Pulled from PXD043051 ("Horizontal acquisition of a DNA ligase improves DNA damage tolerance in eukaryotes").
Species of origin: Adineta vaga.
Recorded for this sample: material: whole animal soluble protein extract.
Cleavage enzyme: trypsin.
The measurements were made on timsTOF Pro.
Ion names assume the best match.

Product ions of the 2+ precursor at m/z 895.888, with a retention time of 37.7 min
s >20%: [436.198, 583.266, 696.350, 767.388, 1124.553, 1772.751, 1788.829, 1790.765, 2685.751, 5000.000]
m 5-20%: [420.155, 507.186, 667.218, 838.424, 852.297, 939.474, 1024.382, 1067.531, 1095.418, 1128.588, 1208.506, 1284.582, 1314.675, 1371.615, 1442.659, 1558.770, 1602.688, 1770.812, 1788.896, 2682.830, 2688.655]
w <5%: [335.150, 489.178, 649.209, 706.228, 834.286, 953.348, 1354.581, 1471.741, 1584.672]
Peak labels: {"y2": 335.150, "b4": 420.155, "y3": 436.198, "y4": 583.266, "y5": 696.350, "b11": 1095.418, "b12": 1208.506, "y12-17": 1354.581, "y12": 1371.615, "y13": 1442.659, "y14-18": 1584.672, "y14": 1602.688, "p": 1790.765}
Sequence: TSC(cam)ATC(cam)GQTAGIFTC(cam)R (low); else TSC(cam)ATC(cam)GQTGAIFTC(cam)R (very low)
Measured neutral mass: 1789.761 Da